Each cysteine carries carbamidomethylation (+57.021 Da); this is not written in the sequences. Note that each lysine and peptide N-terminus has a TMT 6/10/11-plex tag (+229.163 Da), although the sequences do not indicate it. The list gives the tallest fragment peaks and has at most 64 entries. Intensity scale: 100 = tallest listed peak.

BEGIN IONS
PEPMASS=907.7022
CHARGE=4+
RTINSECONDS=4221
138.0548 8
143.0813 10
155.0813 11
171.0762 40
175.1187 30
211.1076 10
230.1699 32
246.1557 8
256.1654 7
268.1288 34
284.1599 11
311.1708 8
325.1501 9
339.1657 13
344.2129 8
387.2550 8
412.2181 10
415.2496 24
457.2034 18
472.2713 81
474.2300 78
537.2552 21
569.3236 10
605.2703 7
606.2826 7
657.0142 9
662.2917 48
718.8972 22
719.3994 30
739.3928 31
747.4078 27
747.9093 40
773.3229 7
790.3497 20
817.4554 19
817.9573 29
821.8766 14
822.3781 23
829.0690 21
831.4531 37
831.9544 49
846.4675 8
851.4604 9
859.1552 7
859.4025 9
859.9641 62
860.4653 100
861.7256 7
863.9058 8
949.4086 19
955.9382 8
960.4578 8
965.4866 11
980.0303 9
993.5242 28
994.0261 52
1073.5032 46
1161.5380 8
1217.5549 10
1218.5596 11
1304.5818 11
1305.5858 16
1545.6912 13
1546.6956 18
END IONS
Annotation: 143.0813 (internal P(ox)G-CO), 155.0813 (internal GP), 171.0762 (internal P(ox)G), 175.1187 (y1), 211.1076 (internal PP(ox)), 230.1699 (whole tag), 268.1288 (internal GPP(ox)), 284.1599 (internal P(ox)GL), 325.1501 (internal GPP(ox)G), 339.1657 (internal AGPP(ox)), 344.2129 (b2), 387.2550 (a3), 412.2181 (internal P(ox)GLQ), 415.2496 (b3), 457.2034 (y4-NH3), 472.2713 (b4), 474.2300 (y4), 537.2552 (y10++), 569.3236 (b5), 605.2703 (y5), 662.2917 (y6), 718.8972 (b12++), 719.3994 (b12++ isotope), 739.3928 (b7), 747.4078 (b13++), 747.9093 (b13++ isotope), 773.3229 (y7-NH3), 790.3497 (y7), 821.8766 (y17++), 822.3781 (y17++ isotope), 831.4531 (b15++), 831.9544 (b15++ isotope), 859.9641 (b16++), 860.4653 (b16++ isotope), 960.4578 (y9), 965.4866 (b9), 993.5242 (b19++), 994.0261 (b19++ isotope), 1073.5032 (y10), 1217.5549 (y12), 1218.5596 (y12 isotope), 1304.5818 (y13), 1305.5858 (y13 isotope), 1545.6912 (y16), 1546.6956 (y16 isotope)
Potential peptides:
- GGAGPP(ox)GPEGGKGPAGPP(ox)GPP(ox)GASGSP(ox)GLQGMP(ox)GER | 70%
Measured neutral mass: 3626.780 Da

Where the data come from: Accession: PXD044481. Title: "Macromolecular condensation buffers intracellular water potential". Organism of origin: Mus musculus. Proteins were digested with trypsin. Data were collected with HCD fragmentation on Q Exactive.